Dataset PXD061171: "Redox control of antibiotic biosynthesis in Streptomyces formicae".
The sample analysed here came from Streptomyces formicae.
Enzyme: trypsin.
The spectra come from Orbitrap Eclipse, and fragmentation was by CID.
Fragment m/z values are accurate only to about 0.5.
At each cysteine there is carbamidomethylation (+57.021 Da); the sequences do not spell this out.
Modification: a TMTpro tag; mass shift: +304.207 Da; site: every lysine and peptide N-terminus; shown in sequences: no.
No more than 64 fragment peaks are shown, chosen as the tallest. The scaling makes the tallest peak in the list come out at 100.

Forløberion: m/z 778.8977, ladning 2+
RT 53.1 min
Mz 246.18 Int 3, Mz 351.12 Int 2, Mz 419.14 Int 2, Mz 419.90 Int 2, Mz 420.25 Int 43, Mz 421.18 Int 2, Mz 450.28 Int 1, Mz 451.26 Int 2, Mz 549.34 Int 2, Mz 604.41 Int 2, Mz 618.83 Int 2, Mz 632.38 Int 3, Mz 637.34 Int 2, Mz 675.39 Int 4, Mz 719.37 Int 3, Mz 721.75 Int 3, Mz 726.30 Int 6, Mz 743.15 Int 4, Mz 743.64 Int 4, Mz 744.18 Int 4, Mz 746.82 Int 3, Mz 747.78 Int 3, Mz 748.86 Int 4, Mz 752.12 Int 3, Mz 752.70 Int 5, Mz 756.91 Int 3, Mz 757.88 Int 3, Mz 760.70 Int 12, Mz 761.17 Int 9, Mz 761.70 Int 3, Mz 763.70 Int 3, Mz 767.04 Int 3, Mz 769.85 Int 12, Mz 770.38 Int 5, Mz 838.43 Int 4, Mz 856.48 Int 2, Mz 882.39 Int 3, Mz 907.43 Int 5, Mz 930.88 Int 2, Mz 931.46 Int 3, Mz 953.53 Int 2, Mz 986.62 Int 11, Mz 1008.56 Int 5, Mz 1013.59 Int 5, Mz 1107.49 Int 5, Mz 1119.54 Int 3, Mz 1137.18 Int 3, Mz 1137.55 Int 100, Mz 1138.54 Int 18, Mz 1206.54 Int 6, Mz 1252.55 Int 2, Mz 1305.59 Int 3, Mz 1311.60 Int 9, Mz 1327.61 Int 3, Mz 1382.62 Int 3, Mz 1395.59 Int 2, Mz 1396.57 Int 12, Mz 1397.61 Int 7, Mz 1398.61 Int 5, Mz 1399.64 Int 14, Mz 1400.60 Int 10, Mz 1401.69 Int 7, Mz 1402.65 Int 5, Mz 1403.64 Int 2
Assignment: DPSAYGLSSEAR 0.99
PTMs: only the fixed ones; Precursor mass error: +0.4 ppm; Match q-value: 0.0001; Precursor neutral mass: 1555.781 Da; Residues whose order the peaks leave open: P2-S3, G6-L7, S8-E10
Peak identities:
246.18  y2
549.34  y5
719.37  y7
882.39  y8
1137.55  y11
420.25  b1
604.41  b3
675.39  b4
838.43  b5
1008.56  b7
1311.60  b10
1382.62  b11
1119.54  y11-H2O
769.85  precursor-H2O++
421.18  b1 isotope
1138.54  y11 isotope